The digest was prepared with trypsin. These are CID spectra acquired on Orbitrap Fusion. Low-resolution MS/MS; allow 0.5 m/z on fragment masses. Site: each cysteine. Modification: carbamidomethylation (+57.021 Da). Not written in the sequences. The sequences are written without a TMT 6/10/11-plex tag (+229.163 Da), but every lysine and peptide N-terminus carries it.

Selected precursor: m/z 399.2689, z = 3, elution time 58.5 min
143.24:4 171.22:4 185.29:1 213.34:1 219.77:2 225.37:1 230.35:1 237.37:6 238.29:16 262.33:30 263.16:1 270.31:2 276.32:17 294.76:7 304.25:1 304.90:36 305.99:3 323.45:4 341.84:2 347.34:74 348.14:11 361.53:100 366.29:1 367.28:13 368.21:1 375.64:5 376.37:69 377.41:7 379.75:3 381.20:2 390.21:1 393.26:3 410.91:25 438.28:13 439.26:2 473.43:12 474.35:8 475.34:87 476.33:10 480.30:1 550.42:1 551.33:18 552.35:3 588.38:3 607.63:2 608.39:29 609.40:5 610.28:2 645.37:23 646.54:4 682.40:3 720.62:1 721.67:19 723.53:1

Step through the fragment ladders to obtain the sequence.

The precursor sits at m/z 399.2689 with charge 3+, so the neutral mass is 1194.785 Da.

Stepping through the y ions from the C-terminus, beginning from water plus a proton (19.018):
y1 376.37: +357.35 = K(+229.16)
y2 475.34: +98.97 = V
y3 588.38: +113.04 = L/I
y4 645.37: +56.99 = G
What is left from the last y ion to MH+: 550.42 = a gap, left open

b series, read from the N-terminus, beginning at a proton (1.007):
b1 367.28: +366.27 = H with the terminal +229.16
b2 438.28: +71.00 = A
b3 551.33: +113.05 = L/I
b4 608.39: +57.06 = G
Step from the last b ion to MH+ less water: 569.39 = a gap, left open

The matched peptide is HAIGIVK, calculated mass 1194.785 Da. Note that the steps do not separate L from I.

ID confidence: confident
Annotated peaks: y(2)++ at 238.29, b(3)++ at 276.32, y(3)++ at 294.76, b(4)++ at 304.90, y(4)++ at 323.45, b(5)++ at 361.53, b(1)+ at 367.28, b(1)+ isotope at 368.21, y(1)+ at 376.37, y(1)+ isotope at 377.41, y(5)++ at 379.75, b(6)++ at 410.91, b(2)+ at 438.28, b(2)+ isotope at 439.26, y(2)+ at 475.34, y(2)+ isotope at 476.33, b(3)+ at 551.33, b(3)+ isotope at 552.35, y(3)+ at 588.38, b(4)+ at 608.39, b(4)+ isotope at 609.40, y(4)+ at 645.37, y(4)+ isotope at 646.54